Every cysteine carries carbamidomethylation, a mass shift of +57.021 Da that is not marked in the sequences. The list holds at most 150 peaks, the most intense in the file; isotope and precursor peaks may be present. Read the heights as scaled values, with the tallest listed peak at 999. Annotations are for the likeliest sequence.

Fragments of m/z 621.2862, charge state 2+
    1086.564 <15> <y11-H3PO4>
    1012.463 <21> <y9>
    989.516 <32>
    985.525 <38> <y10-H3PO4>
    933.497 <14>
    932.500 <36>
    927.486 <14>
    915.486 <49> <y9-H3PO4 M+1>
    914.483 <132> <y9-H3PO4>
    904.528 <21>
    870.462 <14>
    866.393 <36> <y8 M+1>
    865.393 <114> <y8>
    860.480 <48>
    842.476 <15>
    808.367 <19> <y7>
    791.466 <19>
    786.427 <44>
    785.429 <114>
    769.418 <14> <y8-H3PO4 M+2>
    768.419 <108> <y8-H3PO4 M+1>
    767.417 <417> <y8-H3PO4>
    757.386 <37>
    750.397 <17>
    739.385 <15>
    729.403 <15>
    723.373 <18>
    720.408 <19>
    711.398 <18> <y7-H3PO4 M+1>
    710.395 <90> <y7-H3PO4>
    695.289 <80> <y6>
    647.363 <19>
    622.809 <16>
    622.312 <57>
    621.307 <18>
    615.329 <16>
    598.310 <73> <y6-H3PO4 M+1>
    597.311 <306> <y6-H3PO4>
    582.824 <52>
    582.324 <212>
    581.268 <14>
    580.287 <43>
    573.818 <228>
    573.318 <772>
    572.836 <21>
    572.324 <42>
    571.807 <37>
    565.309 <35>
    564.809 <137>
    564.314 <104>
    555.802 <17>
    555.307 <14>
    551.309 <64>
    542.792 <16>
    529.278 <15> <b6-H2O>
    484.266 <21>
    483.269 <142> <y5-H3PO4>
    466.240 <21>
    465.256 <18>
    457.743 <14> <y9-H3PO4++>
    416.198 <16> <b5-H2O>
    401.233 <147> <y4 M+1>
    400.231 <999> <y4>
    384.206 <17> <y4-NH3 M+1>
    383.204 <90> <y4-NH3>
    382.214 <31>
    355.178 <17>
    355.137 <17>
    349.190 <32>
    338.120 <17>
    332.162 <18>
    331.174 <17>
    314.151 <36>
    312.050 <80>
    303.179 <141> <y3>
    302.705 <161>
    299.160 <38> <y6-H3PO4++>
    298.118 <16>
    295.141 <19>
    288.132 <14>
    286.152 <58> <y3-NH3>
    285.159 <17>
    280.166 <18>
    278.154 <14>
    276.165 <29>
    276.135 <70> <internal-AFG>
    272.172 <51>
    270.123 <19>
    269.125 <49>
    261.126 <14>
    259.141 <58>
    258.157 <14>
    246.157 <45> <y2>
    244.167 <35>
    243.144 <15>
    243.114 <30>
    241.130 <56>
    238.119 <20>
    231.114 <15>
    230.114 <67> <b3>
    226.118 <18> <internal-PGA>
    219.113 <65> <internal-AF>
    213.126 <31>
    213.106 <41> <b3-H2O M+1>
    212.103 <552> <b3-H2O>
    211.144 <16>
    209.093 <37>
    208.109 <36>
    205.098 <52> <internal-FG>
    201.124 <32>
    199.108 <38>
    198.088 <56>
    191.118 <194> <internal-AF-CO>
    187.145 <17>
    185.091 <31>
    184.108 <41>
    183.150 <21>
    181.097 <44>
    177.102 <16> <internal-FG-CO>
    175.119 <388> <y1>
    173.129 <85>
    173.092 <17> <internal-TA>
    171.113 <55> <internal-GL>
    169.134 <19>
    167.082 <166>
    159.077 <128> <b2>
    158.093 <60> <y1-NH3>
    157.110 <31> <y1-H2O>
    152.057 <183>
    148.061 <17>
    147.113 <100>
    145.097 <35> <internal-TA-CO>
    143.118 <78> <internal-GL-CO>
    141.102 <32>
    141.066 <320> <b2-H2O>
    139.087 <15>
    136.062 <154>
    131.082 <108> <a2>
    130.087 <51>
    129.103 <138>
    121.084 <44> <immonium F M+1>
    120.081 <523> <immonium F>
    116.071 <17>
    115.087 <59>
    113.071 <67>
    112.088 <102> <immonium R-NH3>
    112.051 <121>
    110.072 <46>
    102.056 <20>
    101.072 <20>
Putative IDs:
1) GTAFGLNT(ph)PGAR, confident
Calculated mass: 1240.5602 Da; Intensity explained: 55%; Cleavages seen: 9 of 11; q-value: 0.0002; Organism: Neurospora crassa

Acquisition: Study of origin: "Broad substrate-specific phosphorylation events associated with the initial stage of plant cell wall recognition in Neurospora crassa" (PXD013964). Biological source: Neurospora crassa. Sample conditions: strain: FGSC 2489; genotype: wild type; medium: Vogel's salts, pre-grown on 2% sucrose; treatment: D-glucose; dose: 2 mM; time: 2 minute; extract: IMAC phosphopeptide enrichment. Protease: trypsin. Acquisition was done on Q Exactive.